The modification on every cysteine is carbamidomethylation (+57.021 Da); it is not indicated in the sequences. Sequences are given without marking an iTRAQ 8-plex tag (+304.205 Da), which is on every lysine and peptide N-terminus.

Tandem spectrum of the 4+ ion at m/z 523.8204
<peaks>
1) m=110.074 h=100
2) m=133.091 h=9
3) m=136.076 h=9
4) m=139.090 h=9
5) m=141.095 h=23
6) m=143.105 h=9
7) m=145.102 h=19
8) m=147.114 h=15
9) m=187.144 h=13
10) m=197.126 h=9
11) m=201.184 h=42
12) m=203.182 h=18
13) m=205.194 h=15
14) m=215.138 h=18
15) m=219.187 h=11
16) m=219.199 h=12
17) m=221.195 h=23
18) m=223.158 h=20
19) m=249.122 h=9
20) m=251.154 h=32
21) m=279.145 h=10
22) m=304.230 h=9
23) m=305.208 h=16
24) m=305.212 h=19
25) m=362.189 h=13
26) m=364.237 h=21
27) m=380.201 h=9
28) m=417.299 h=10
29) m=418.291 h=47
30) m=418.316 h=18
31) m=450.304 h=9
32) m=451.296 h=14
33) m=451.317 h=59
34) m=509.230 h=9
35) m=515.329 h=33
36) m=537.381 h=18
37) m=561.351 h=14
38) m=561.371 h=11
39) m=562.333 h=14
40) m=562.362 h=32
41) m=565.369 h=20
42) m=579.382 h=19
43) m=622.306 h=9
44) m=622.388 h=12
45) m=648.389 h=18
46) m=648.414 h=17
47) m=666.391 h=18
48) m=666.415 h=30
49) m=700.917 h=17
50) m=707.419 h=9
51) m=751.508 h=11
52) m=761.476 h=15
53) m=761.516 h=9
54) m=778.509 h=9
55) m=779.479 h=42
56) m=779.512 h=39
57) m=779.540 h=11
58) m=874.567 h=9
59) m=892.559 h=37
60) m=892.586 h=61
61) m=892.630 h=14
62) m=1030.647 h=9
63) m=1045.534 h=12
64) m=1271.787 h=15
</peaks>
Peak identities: 110.07 = imm. H, 364.24 = int. ILH, 418.29 = b1, 451.32 = y1, 515.33 = b6^2, 537.38 = a2, 561.37 = y2-H2O, 562.36 = y2-NH3, 565.37 = b2, 579.38 = y2, 648.39 = y8-H2O^2, 648.41 = b3-H2O, 666.42 = b3, 700.92 = b9^2, 751.51 = a4, 761.48 = b4-H2O, 779.51 = b4, 874.57 = b5-H2O, 892.59 = b5, 1271.79 = b8
Shortlist:
1. LFTILHLEEIQK, 99%
PTMs: only the fixed ones; Calculated mass: 2091.2553 Da; Precursor mass error: -1.4 ppm; Share of listed intensity explained: 47%; Bond coverage: 10 of 11; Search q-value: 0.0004; Taxon: Mus musculus

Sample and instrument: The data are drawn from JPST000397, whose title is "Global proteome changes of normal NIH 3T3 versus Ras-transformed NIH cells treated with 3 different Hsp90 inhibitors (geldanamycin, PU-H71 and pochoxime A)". The sample derives from Mus musculus. Sample details: material: cultured fibroblast cells; time: 24 h treatment; medium: DMEM with 10% fetal bovine serum; mixed in run: normal NIH-3T3 and Ras-transformed NIH-3T3 cells treated with vehicle (DMSO), geldanamycin, PU-H71 or pochoxime A. Proteolysis: trypsin. What were the spectra measured on? TripleTOF 5600.